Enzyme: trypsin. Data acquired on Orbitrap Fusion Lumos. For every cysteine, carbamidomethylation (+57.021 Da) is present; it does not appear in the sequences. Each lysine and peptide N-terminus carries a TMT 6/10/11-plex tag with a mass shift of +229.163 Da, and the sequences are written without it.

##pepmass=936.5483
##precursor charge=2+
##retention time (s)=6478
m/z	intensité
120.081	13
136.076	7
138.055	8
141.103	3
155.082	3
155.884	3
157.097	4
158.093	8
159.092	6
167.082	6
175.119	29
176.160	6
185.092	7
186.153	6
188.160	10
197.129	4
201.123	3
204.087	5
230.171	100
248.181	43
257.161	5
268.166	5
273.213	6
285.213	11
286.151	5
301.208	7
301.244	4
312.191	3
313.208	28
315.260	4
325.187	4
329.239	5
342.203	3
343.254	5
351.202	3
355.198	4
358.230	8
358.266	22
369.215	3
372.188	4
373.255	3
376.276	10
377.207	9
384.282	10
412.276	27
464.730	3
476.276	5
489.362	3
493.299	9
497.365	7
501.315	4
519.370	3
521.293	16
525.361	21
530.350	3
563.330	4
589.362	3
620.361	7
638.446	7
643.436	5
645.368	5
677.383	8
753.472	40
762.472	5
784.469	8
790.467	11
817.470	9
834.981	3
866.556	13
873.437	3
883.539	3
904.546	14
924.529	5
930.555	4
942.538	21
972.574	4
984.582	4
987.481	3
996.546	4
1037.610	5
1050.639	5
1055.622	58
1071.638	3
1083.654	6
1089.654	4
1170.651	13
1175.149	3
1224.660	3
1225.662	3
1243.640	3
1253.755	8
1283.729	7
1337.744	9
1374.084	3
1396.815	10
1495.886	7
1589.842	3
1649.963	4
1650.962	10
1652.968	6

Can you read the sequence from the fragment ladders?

Precursor: m/z 936.5483; charge: 2+; neutral mass: 1871.082 Da.

Starting from water plus a proton (19.018), the y series reads from the C-terminus:
y1 175.119: +156.101 = R
y3 373.255: +198.136 = tentatively V + V
y4 501.315: +128.060 = Q
y6 645.368: +144.053 = maybe G + S; order not shown
y(n) 942.538: +297.170 = a stretch that the mass alone does not identify
y(n) 1055.622: +113.084 = L/I
y(n) 1170.651: +115.029 = D
y(n) 1283.729: +113.078 = L/I
y(n) 1396.815: +113.086 = L/I
y(n) 1495.886: +99.071 = V
Final y -> MH+: 376.20 = M(+15.99) with the terminal +229.16

b series | from N-terminus | start H+ (1.007):
b1 377.207: +376.200 = M(+15.99) with the terminal +229.16
b2 476.276: +99.069 = V
b3 589.362: +113.086 = L/I
b5 817.470: +228.108 = maybe D + L/I, or E + V, or M + P; order not shown
b6 930.555: +113.085 = L/I

Result: M[Oxidation]VLLDL[gap 297.170][gap 144.053]Q[gap 198.136]R, incomplete where a mass is shown. Read L as L or I.

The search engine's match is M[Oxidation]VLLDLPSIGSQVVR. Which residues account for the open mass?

The gap of 297.170 is PSI, calculated 297.169.
The gap of 144.053 is GS, calculated 144.053.
The gap of 198.136 is VV, calculated 198.137.
The peptide's calculated mass is 1871.075 Da.

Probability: 99%
Ions assigned:
intact tag: 230.171
y10: 1055.622
b5-CH4SO: 753.472
y1: 175.119
b2-CH4SO: 412.276
b3-CH4SO: 525.361
y9: 942.538
precursor-CH4SO²⁺: 904.546
y11: 1170.651
b6-CH4SO: 866.556
y13: 1396.815
b1: 377.207
b5: 817.470
y1-NH3: 158.093
y12: 1283.729
b4-CH4SO: 638.446
y14: 1495.886
b2: 476.276
b8-CH4SO: 1050.639
y10-H2O: 1037.610
y2-NH3: 257.161
y6: 645.368
y9-H2O: 924.529
internal GSQV: 372.188
y4: 501.315
internal PSIG: 355.198
b6: 930.555
internal LLD: 342.203
b3: 589.362
y3: 373.255
Likely also present: AGYVGLVTVPVATLAGR (2+, m/z 937.06): b2 358.230, b3 521.293, b4 620.361, b5 677.383, y8 784.469, b6 790.467, y9 883.539, y10 984.582, y11 1083.654, b9 1089.654, y13 1253.755